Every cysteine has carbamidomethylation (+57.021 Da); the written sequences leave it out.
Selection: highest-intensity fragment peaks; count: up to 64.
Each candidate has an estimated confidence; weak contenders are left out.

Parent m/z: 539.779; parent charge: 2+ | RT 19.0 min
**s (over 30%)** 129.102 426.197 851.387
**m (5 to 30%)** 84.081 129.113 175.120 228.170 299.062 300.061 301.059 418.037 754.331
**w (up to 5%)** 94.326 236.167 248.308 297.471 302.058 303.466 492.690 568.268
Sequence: VKPGEYTER (99%)
Modifications: none
Matched intensity: 49%
Bond coverage: 4 of 8
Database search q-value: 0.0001
Protein match: 3'-5' exoribonuclease YhaM (yhaM, A0ABM5LUH6)
Protein's organism: Bacillus atrophaeus
Precursor neutral mass: 1077.543 Da
Stretches of unproven order: V1-K2, G4-E5, Y6-E8
Peak labels:
851.387: y7
426.197: y7^2+
84.081: immonium K-17
754.331: y6
129.113: immonium R
228.170: b2
175.120: y1
568.268: y4

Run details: Sample source (organism): Bacillus atrophaeus ATCC 9372. The sample: strain: ATCC 9372; material: spores; extract: SDS-PAGE single band, trypsin digest. Digested with trypsin. Which instrument? Q Exactive HF.